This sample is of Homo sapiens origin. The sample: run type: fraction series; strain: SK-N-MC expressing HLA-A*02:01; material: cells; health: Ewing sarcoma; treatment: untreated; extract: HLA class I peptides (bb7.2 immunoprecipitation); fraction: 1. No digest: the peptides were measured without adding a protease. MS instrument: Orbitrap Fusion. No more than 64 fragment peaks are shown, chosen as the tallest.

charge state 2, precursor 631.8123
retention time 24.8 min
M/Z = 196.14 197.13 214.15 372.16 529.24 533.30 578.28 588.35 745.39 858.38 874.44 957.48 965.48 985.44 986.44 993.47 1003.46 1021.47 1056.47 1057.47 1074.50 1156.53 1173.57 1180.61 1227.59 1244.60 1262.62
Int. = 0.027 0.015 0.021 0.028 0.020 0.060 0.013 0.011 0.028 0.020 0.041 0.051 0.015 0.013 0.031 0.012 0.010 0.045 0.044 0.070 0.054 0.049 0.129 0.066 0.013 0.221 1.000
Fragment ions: 745.39 -> y7, 874.44 -> y8 +E, 1021.47 -> y9 +M(+15.99), 1003.46 -> b8, 1074.50 -> b9 +A, 1173.57 -> b10 +V, 957.48 -> y9-CH4SO, 372.16 -> b3-NH3, 858.38 -> b7-NH3, 986.44 -> b8-NH3, 1057.47 -> b9-NH3, 529.24 -> b9-NH3++, 578.28 -> b10-H2O++, 214.15 -> a2, 1262.62 -> precursor
Sequence: QLM(+15.99)ENSRQAVA
Certainty: confident, 99%
PTMs: oxidation on M3
Elemental formula: C50H87N17O19S
Monoisotopic mass: 1261.6085 Da
Precursor error: +1.2 ppm
Source protein: PALM2-AKAP2 fusion protein (PALM2AKAP2, Q9Y2D5)
Location: 562-572
Organism: Homo sapiens
Measured neutral mass: 1261.610 Da